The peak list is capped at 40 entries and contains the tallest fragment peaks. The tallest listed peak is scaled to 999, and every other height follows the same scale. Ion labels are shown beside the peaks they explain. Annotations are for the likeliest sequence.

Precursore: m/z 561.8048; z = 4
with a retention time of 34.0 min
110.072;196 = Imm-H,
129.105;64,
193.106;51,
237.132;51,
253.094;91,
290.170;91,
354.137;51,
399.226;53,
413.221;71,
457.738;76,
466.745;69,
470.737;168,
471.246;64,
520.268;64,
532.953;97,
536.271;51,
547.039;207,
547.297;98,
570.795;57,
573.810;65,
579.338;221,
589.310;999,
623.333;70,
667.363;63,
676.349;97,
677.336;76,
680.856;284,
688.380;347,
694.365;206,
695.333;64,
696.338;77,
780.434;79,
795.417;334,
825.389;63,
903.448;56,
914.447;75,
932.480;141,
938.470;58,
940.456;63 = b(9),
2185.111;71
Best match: AEEITIPADVTPERVPTHIR
Certainty: low
Other possibilities: none
Measured neutral mass: 2243.190 Da

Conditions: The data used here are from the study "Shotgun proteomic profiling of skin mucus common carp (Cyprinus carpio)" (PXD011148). Species of origin: Cyprinus carpio. Recorded for this sample: material: skin mucus; treatment: Ichthyophthirius multifiliis exposure by cohabitation; time: 1 day post-exposure; group: exposed 1 day. Proteolytic enzyme: trypsin. Measurements were performed with TripleTOF 5600 as the instrument.